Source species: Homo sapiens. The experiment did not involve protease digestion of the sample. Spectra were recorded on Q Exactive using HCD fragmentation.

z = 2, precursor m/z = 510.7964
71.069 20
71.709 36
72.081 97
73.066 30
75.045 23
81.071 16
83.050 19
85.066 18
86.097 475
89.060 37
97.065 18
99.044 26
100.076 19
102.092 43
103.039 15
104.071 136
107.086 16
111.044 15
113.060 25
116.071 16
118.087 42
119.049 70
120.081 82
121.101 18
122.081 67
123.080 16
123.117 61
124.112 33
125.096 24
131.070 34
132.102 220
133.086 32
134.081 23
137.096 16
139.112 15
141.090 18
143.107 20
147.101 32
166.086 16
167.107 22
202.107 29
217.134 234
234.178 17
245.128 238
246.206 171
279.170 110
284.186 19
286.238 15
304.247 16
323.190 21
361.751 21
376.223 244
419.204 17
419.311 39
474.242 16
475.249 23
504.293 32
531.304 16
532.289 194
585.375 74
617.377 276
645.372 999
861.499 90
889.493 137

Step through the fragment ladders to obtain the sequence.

Precursor m/z 510.7964 at 2+ works out to 1019.578 Da neutral mass.

y fragments, read from the C-terminus, starting with one water and one proton (19.018):
y1 132.102: +113.084 = L/I
y2 279.170: +147.068 = F
y3 376.223: +97.053 = P
Step from the final y ion to the whole peptide (MH+): 644.36 = an open gap

b ladder from the N-terminus, baseline proton = 1.007:
b ion 419.204: +418.197 = an open gap
b ion 532.289: +113.085 = L/I
b ion 645.372: +113.083 = L/I
b ion 889.493: +244.121 = a gap, perhaps F + P, or L/I + M
Taking water and the last b ion from MH+ leaves 113.08 = L/I

These singly charged ions give only part of the sequence: [gap 418.197]LLPFL. L stands for leucine or isoleucine, which have the same mass.

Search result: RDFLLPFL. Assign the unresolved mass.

RDF weighs 418.196, for the gap of 418.197.
Total: 1019.580 Da calculated, 1019.578 Da from the precursor.

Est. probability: 95%
Peaks accounted for: 132.102 is y1 | 279.170 is y2 | 376.223 is y3 | 419.204 is b3 | 532.289 is b4 | 645.372 is b5 | 323.190 is b5²⁺ | 889.493 is b7 | 504.293 is a4 | 617.377 is a5 | 861.499 is a7 | 217.134 is int. PF-CO | 245.128 is int. PF | 86.097 is immonium L/I | 120.081 is immonium F